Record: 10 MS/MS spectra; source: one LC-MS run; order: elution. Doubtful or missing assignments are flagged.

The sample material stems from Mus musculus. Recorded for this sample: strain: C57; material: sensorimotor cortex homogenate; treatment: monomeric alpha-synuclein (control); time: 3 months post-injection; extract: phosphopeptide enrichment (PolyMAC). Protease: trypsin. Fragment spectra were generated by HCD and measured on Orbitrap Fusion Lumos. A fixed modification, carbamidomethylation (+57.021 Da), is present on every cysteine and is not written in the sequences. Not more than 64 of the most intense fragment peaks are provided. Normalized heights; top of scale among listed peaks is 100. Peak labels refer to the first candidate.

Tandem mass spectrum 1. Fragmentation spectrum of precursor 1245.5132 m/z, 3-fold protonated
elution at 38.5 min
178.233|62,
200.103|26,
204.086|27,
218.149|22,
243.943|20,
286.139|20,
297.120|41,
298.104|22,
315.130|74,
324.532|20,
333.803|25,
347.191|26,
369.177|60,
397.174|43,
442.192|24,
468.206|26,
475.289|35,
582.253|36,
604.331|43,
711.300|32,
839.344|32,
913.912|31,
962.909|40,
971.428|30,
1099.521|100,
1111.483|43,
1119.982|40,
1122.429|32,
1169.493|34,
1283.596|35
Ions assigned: 218.149 [y2 +AK] | 347.191 [y3 +E] | 475.289 [y4 +K] | 604.331 [y5 +E] | 200.103 [b2 +QA] | 315.130 [b3 +D] | 1099.521 [y10-H3PO4] | 297.120 [b3-H2O] | 298.104 [b3-NH3] | 397.174 [b4-NH3] | 468.206 [b5-NH3] | 582.253 [b6-H2O] | 711.300 [b7-NH3] | 286.139 [int ADV]
Sequences that fit: {"QADVADQQTTELPAENGETENQS(+79.97)PAS(+79.97)EEEKEAK isolated at M+1": 0.75, "QADVADQQTTELPAENGET(+79.97)ENQSPAS(+79.97)EEEKEAK isolated at M+1": 0.05}
The site of the modification is ambiguous.
Source protein: Non-histone chromosomal protein HMG-14 (Hmgn1, P18608)
Organism: Mus musculus

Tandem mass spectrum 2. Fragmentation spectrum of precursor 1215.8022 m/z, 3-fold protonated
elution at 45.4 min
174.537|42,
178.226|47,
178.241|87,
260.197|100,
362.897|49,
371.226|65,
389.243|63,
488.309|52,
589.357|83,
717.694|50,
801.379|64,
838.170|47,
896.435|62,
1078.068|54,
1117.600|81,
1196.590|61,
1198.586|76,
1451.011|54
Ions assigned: nothing assigned
Sequences that fit: unidentified

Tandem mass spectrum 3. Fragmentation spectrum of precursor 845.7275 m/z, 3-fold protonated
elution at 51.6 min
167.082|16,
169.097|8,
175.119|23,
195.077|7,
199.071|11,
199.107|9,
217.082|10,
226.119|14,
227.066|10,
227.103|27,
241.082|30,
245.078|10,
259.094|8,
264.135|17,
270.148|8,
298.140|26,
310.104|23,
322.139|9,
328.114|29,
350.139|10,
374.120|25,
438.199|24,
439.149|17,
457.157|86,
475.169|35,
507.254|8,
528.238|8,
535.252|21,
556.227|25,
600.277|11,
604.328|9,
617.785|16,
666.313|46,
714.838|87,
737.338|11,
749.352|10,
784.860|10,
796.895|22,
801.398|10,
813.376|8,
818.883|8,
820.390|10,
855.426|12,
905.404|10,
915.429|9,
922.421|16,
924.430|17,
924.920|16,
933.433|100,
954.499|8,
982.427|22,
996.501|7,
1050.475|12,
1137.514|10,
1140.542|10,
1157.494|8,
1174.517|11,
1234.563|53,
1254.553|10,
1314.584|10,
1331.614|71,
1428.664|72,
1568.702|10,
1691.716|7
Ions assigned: nothing assigned
Sequences that fit: unknown

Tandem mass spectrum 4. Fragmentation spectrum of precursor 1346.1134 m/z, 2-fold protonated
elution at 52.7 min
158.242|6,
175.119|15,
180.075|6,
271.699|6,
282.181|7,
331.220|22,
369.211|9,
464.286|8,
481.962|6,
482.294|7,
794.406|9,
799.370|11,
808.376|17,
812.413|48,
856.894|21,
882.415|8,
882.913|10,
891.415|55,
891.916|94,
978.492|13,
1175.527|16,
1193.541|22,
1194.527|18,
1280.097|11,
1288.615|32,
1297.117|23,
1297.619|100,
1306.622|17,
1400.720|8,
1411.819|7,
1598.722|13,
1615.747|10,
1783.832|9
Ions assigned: 175.119 [y1 +R] | 331.220 [y2 +R] | 1193.541 [y11] | 1615.747 [y15] | 808.376 [y15^2+] | 282.181 [b3 +API] | 369.211 [b4 +S] | 482.294 [b5 +L] | 812.413 [b8 +SQD] | 1175.527 [y11-H2O] | 1598.722 [y15-NH3] | 799.370 [y15-H2O^2+] | 891.415 [y17-H3PO4^2+] | 464.286 [b5-H2O] | 794.406 [b8-H2O] | 978.492 [b10-H3PO4] | 1297.117 [parent-H3PO4^2+] | 891.916 [y17-H3PO4^2+ iso1]
Sequences that fit: {"APISLSQDPS(+79.97)PPLN(+0.98)GSTTSCGPDRR": 0.90}
Modifications: phosphorylation on S10 and deamidation on N14
Chemical formula: C107H176N33O44PS
Source protein: Microtubule-associated protein 1A (Map1a, Q9QYR6)
Organism: Mus musculus

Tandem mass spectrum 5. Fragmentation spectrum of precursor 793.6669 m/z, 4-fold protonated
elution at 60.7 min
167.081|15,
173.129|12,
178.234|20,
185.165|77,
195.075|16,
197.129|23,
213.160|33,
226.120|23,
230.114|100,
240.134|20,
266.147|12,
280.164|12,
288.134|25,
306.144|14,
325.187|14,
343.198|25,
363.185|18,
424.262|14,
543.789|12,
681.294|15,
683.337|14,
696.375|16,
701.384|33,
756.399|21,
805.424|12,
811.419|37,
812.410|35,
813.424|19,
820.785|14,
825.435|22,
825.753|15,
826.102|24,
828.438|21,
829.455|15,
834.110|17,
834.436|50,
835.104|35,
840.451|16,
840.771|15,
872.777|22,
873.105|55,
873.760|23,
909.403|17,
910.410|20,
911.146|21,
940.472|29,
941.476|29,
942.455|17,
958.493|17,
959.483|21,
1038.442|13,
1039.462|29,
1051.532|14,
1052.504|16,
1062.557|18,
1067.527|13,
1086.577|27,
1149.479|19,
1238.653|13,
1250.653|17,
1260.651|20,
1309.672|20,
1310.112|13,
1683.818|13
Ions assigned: 363.185 [y3 +SEK] | 701.384 [y6 +PQL] | 829.455 [y7 +Q] | 958.493 [y8 +E] | 1086.577 [y9 +K] | 543.789 [y9^2+] | 756.399 [y13^2+] | 872.777 [y24^3+] | 213.160 [b2 +VI] | 811.419 [y7-H2O] | 812.410 [y7-NH3] | 940.472 [y8-H2O] | 941.476 [y8-NH3] | 424.262 [b4-H2O] | 185.165 [a2] | 226.120 [int PGA] | 230.114 [int GAT] | 325.187 [int ITQ-H2O] | 343.198 [int ITQ] | 873.105 [y24^3+ iso1]
Sequences that fit: {"VITQIPGATS(+79.97)PGKVETPSLQKEQPQLSEK isolated at M+1": 0.50, "VIT(+79.97)QIPGATSPGKVETPSLQKEQPQLSEK isolated at M+1": 0.15, "VITQIPGATSPGKVET(+79.97)PSLQKEQPQLSEK isolated at M+1": 0.15, "VITQIPGAT(+79.97)SPGKVETPSLQKEQPQLSEK isolated at M+1": 0.10}
The site of the modification is ambiguous.
Source protein: G protein-regulated inducer of neurite outgrowth 1 (Gprin1, Q3UNH4)
Organism: Mus musculus

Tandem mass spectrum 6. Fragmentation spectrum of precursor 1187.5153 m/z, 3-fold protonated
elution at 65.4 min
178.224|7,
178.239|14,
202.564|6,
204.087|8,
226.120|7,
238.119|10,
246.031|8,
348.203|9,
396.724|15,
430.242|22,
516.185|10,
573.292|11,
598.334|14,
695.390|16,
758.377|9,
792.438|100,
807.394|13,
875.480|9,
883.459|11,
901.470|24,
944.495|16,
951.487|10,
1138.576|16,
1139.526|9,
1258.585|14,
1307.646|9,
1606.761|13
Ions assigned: 430.242 [y4] | 598.334 [y6 +PA] | 695.390 [y7 +P] | 792.438 [y8 +P] | 396.724 [y8^2+] | 1258.585 [y12] | 901.470 [b9] | 875.480 [y9-H3PO4] | 883.459 [b9-H2O]
Sequences that fit: {"KGTTPSDLTPDDS(+79.97)PLQS(+79.97)FPASPTST(+79.97)PPPAPASR": 0.30, "KGTTPSDLTPDDS(+79.97)PLQSFPAS(+79.97)PT(+79.97)STPPPAPASR": 0.10}
The site of the modification is ambiguous.

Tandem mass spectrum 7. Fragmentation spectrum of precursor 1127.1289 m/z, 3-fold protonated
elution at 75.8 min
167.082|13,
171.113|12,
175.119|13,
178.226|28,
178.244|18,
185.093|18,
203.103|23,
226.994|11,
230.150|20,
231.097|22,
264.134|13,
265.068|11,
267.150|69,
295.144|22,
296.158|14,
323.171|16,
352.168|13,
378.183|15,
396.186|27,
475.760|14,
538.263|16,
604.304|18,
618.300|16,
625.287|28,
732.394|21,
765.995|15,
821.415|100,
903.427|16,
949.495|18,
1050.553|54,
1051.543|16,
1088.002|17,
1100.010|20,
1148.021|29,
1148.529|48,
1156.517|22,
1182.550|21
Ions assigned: 538.263 [y5] | 625.287 [y6 +S] | 821.415 [y8 +PV] | 949.495 [y9 +K] | 1050.553 [y10 +T] | 295.144 [b2 +FF] | 396.186 [b3 +T] | 378.183 [b3-H2O] | 267.150 [a2] | 185.093 [int TT-H2O] | 203.103 [int TT] | 230.150 [int TK]
Sequences that fit: {"FFTTGS(+79.97)DS(+79.97)ESESSLS(+79.97)GEELVTKPVSGNYGK": 0.10, "FFTTGS(+79.97)DS(+79.97)ESESS(+79.97)LSGEELVTKPVSGNYGK": 0.10, "FFTTGS(+79.97)DS(+79.97)ES(+79.97)ESSLSGEELVTKPVSGNYGK": 0.10, "FFTTGS(+79.97)DS(+79.97)ESES(+79.97)SLSGEELVTKPVSGNYGK": 0.05}
The site of the modification is ambiguous.

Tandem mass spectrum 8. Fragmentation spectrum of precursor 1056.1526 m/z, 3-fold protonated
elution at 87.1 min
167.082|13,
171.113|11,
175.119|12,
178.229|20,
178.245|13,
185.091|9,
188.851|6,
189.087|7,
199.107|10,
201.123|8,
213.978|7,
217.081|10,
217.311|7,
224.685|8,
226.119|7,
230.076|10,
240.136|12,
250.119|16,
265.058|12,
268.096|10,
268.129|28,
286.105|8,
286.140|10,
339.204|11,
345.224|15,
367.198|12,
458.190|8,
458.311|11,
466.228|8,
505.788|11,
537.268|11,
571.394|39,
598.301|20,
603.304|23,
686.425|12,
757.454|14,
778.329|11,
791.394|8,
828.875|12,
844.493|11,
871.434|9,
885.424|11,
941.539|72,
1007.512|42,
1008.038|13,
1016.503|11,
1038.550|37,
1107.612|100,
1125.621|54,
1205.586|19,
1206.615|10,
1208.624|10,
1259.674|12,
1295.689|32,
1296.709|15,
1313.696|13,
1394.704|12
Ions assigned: 175.119 [y1 +R] | 345.224 [y3 +GL] | 458.311 [y4 +L] | 571.394 [y5 +L] | 686.425 [y6 +D] | 757.454 [y7 +A] | 844.493 [y8 +S] | 941.539 [y9 +P] | 1205.586 [y11 +PS(+79.97)] | 603.304 [y11^2+] | 217.081 [b2 +DT] | 505.788 [y10-H3PO4^2+] | 1107.612 [y11-H3PO4] | 1295.689 [y13-H3PO4] | 286.105 [b3-H2O] | 189.087 [a2] | 167.082 [int PS-H2O] | 171.113 [int LG] | 185.091 [int PS] | 199.107 [int PT] | 201.123 [int TV] | 230.076 [int ND] | 265.058 [int PS(+79.97)] | 268.129 [int GVE-H2O] | 286.140 [int GVE]
Sequences that fit: {"DTSSNDINGGVEPTPSTVSTPS(+79.97)PSADLLGLR isolated at M+2": 0.50, "DTS(+79.97)SNDIN(+0.98)GGVEPTPSTVSTPSPSADLLGLR isolated at M+1": 0.30, "DTS(+79.97)SN(+0.98)DINGGVEPTPSTVSTPSPSADLLGLR isolated at M+1": 0.05}
Source protein: AP-2 complex subunit alpha-1 (Ap2a1, P17426)
Organism: Mus musculus

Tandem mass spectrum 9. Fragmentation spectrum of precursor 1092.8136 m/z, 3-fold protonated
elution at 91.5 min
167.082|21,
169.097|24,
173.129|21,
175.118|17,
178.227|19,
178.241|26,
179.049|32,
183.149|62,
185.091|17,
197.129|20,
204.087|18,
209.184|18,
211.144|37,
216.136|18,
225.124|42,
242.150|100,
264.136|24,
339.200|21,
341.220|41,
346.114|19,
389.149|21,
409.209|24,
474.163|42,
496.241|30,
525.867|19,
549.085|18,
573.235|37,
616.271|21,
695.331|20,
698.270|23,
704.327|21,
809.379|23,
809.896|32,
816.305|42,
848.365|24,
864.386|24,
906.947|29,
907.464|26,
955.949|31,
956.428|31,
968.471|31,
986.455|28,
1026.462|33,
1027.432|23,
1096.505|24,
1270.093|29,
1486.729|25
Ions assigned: 409.209 [y3 +FDK] | 496.241 [y4 +S] | 695.331 [y6 +AQ] | 1096.505 [y9 +QSW] | 955.949 [y16^2+] | 242.150 [b2 +LQ] | 339.200 [b3 +P] | 864.386 [y7-NH3] | 809.896 [y14-H3PO4^2+] | 906.947 [y16-H3PO4^2+] | 225.124 [b2-NH3] | 389.149 [int CEV] | 474.163 [int PSCE] | 573.235 [int PSCEV]
Sequences that fit: {"LQPLPSCEVCT(+79.97)PPS(+79.97)PKEVQSWAQSFDK isolated at M+1": 0.60, "LQPLPS(+79.97)CEVCTPPS(+79.97)PKEVQSWAQSFDK isolated at M+1": 0.20, "LQPLPSCEVCT(+79.97)PPSPKEVQS(+79.97)WAQSFDK isolated at M+1": 0.05}
The site of the modification is ambiguous.
Source protein: Regulator of G-protein signaling 19 (Rgs19, Q9CX84)
Organism: Mus musculus

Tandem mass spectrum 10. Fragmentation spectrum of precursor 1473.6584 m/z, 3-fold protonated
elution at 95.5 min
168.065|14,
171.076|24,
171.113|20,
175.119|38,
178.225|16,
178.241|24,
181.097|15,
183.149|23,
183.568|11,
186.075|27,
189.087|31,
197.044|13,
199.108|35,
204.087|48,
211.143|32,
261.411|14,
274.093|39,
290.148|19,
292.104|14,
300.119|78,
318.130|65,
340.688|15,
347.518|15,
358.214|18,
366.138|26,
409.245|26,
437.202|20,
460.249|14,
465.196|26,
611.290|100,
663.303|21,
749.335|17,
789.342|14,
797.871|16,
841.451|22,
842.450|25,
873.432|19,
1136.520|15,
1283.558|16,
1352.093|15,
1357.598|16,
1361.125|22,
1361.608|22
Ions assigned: 175.119 [y1 +R] | 290.148 [y2 +D] | 611.290 [y5 +PSH] | 189.087 [b2 +TS] | 318.130 [b3 +E] | 465.196 [b4 +F] | 663.303 [b6 +PT] | 873.432 [b8 +PL] | 171.076 [b2-H2O] | 300.119 [b3-H2O] | 437.202 [a4] | 358.214 [int PLF] | 409.245 [int PTPL]
Sequences that fit: {"TSEFPTPLFSGPLEPVACGSVISEGS(+79.97)PLTEQEESS(+79.97)PSHDR isolated at M+1": 0.15, "TSEFPTPLFS(+79.97)GPLEPVACGSVISEGSPLTEQEESS(+79.97)PSHDR isolated at M+1": 0.10, "TSEFPTPLFSGPLEPVACGSVIS(+79.97)EGSPLTEQEESS(+79.97)PSHDR isolated at M+1": 0.05, "TSEFPTPLFSGPLEPVACGS(+79.97)VISEGSPLTEQEESS(+79.97)PSHDR isolated at M+1": 0.05}
The site of the modification is ambiguous.